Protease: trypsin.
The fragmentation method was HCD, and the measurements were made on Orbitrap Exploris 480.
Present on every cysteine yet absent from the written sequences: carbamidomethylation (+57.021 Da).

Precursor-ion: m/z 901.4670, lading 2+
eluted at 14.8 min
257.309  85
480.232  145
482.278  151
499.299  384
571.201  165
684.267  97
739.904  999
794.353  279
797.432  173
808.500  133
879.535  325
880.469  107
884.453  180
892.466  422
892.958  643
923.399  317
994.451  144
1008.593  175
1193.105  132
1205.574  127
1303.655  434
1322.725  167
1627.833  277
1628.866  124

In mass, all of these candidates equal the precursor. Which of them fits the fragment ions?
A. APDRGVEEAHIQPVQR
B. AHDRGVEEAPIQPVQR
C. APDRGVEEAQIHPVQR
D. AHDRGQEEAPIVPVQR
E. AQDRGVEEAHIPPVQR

AHDRGQEEAPIVPVQR (D). In terms of matched b and y ions, the counts are 3 for A, 7 for B, 3 for C, 13 for D and 3 for E.

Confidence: almost certain, 99%
Interpreted peaks: 499.299 -> y4, 808.500 -> y7, 879.535 -> y8, 1008.593 -> y9, 1322.725 -> y12, 739.904 -> y13++, 797.432 -> y14++, 480.232 -> b4, 794.353 -> b7, 923.399 -> b8, 994.451 -> b9, 1303.655 -> b12, 1627.833 -> b15, 482.278 -> y4-NH3, 892.466 -> precursor-H2O++, 892.958 -> precursor-NH3++